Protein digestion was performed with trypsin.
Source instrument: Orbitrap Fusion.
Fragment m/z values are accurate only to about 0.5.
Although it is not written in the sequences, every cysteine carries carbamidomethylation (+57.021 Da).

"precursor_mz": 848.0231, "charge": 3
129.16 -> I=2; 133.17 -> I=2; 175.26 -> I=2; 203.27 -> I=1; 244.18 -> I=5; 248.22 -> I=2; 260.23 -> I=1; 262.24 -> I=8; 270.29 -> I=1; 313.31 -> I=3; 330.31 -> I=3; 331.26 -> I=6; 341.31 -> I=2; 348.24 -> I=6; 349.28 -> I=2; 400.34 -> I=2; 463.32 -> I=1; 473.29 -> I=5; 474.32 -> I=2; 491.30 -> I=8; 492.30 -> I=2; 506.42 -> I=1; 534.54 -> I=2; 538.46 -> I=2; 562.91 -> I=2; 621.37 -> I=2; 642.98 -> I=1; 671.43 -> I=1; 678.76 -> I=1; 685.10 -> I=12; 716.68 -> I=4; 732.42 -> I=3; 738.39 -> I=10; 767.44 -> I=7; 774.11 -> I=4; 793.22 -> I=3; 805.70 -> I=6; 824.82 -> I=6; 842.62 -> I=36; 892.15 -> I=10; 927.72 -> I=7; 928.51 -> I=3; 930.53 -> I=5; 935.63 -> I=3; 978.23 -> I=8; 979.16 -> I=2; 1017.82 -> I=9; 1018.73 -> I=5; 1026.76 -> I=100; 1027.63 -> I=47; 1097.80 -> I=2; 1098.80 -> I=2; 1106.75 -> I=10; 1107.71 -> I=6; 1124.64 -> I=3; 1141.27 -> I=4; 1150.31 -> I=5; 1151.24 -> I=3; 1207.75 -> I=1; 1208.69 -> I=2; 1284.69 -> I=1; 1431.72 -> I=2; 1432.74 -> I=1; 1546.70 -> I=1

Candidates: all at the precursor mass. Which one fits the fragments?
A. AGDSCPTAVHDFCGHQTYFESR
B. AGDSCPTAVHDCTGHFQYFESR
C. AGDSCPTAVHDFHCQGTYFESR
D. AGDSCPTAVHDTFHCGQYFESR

A fits best. Matching b and y ions: 27 for A, 20 for B, 22 for C and 20 for D.

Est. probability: 0.99
Fragment ions:
* 129.16 = b2
* 175.26 = y1
* 262.24 = y2
* 313.31 = b4-H2O
* 331.26 = b4
* 473.29 = b5-H2O
* 474.32 = b5-H2O iso1
* 491.30 = b5
* 492.30 = b5 iso1
* 685.10 = y17+++
* 716.68 = y11++
* 738.39 = b14++ or y18+++
* 774.11 = y12++
* 842.62 = y13++
* 892.15 = y14++
* 927.72 = y15++
* 930.53 = y7
* 978.23 = y16++
* 1017.82 = y17-H2O++
* 1026.76 = y17++
* 1106.75 = y18++
* 1124.64 = y9
* 1150.31 = y19++
* 1431.72 = y11
* 1432.74 = y11 iso1
* 1546.70 = y12